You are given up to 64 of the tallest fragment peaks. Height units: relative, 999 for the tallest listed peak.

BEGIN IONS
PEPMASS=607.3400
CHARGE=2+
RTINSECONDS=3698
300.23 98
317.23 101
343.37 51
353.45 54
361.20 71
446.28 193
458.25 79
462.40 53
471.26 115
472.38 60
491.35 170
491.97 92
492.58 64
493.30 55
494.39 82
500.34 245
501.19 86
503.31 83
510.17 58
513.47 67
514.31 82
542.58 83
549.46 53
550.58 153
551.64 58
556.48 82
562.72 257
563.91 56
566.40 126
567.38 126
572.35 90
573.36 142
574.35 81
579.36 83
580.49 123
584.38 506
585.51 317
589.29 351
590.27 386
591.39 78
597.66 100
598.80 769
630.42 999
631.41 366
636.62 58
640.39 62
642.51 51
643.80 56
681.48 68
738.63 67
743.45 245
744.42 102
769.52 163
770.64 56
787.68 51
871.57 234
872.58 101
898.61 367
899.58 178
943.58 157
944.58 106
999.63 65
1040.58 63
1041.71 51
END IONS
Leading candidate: LTQQLPATWR
Confidence: 99%
Monoisotopic mass: 1212.6615 Da | Precursor error: +3.2 ppm | Bonds covered: 7 of 9 | From protein: Lipoprotein (MXAN_6381, Q1CYL8) | Location: 595-604 | Taxon: Myxococcus xanthus | Observed mass: 1212.665 Da | Residues the ladder does not order: L1-T2, W9-R10
Fragment annotation: 361.20 -> y2, 462.40 -> y3, 471.26 -> b4, 500.34 -> y8++, 566.40 -> b5-H2O, 567.38 -> b5-NH3, 584.38 -> b5, 598.80 -> prec-H2O++, 630.42 -> y5, 631.41 -> y5 isotope, 681.48 -> b6, 743.45 -> y6, 744.42 -> y6 isotope, 871.57 -> y7, 872.58 -> y7 isotope, 999.63 -> y8

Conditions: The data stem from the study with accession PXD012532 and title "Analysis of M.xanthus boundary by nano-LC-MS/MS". The sample was sourced from Myxococcus xanthus DK 1622. Proteomics of Myxococcus xanthus colony boundaries formed between wild-type DK1622 and the incompatible immunity mutant ΔMXAN_0049 on agar plates. Cells from the boundary zone are compared with cells from non-boundary interaction zones (DK1622 against DK1622 and ΔMXAN_0049 against ΔMXAN_0049), with three biological replicates each. Sample conditions: strain: DK1622; material: colony cells from interaction zone; medium: CTT agar (1.5%); pairing: wild type with wild type (non-boundary); genotype: wild type. Protein cleavage by trypsin. Mass spectrometer LTQ Orbitrap Velos, fragmentation CID. Expect fragment mass errors of up to 0.5 m/z.